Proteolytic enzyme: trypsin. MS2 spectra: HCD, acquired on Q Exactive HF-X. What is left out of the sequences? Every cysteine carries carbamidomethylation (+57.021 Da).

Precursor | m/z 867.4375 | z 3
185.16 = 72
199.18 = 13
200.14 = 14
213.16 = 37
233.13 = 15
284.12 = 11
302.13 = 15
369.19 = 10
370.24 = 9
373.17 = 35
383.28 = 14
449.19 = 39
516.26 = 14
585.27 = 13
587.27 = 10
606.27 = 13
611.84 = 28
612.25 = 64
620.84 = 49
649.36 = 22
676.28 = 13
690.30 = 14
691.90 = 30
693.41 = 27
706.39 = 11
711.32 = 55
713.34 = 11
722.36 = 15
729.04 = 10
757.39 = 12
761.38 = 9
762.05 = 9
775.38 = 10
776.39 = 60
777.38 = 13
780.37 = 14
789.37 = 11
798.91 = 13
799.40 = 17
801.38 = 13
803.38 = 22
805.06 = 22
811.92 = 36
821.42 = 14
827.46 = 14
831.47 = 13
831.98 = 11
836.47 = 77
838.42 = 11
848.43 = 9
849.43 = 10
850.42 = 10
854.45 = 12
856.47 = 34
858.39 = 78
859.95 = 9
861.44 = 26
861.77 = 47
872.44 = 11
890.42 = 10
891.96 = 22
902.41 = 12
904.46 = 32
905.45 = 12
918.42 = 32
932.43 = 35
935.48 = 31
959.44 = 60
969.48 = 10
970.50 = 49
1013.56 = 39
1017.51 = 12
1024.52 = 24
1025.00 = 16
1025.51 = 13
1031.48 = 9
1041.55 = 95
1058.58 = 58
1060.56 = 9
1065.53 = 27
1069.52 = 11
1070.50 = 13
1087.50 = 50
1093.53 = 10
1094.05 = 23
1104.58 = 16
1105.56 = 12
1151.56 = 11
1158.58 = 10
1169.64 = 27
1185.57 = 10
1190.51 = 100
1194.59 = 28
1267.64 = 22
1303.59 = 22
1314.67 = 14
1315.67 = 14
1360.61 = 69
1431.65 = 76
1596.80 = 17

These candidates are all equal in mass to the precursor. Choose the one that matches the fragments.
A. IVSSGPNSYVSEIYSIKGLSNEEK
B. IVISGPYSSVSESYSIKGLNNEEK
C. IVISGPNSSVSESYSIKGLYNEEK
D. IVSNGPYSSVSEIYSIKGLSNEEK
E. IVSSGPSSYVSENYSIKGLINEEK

D (IVSNGPYSSVSEIYSIKGLSNEEK). Tally of matched b and y ions: 12 for A, 6 for B, 5 for C, 16 for D and 3 for E.

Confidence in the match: 99%
Assignments:
y5: 606.27
y7: 776.39
y8: 904.46
y10: 1104.58
y11: 1267.64
y14: 1596.80
y14++: 798.91
y15++: 848.43
y16++: 891.96
y17++: 935.48
y19++: 1065.53
y20++: 1094.05
y22++: 1194.59
b2: 213.16
b9: 905.45
b20++: 1041.55
y22-H2O++: 1185.57
b8-NH3: 801.38
b13-H2O: 1315.67
a2: 185.16
p-H2O+++: 861.44
p-NH3+++: 861.77